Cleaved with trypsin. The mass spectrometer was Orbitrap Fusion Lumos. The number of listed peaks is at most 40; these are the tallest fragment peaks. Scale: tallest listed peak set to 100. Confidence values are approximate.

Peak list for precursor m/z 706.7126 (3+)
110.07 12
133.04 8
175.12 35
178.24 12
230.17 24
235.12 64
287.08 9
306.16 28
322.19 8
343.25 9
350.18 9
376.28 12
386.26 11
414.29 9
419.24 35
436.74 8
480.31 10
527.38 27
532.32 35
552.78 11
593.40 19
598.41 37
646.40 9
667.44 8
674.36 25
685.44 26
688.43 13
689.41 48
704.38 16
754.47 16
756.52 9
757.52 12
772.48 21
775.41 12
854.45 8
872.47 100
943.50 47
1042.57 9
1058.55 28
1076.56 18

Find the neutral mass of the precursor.
Neutral mass: 2117.116 Da; formula: (m/z − 1.00728) × 3.

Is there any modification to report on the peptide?
Yes, it is modified: a TMT 6/10/11-plex tag on the N-terminus and carbamidomethylation on C7.

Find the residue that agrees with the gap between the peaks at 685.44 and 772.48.
Spacing 87.04 -> serine (S), residue mass 87.03.

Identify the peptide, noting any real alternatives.
[+229.1629]-ALLASSC[+57.0215]GSVAPASIMTPR
Reliability: 98%

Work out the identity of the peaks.
133.04 immonium C(cam), 175.12 y1, 230.17 tag ion, 414.29 b2, 436.74 y8^2, 527.38 b3, 598.41 b4, 667.44 b5-H2O, 685.44 b5, 704.38 y6, 754.47 b6-H2O, 772.48 b6, 775.41 y7, 854.45 y8-H2O, 872.47 y8, 943.50 y9, 1042.57 y10, 1058.55 b9-H2O, 1076.56 b9

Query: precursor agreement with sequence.
The m/z calculates to 706.7131, so the error is -0.8 ppm.

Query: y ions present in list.
y1, y6, y7, y8, y9 and y10.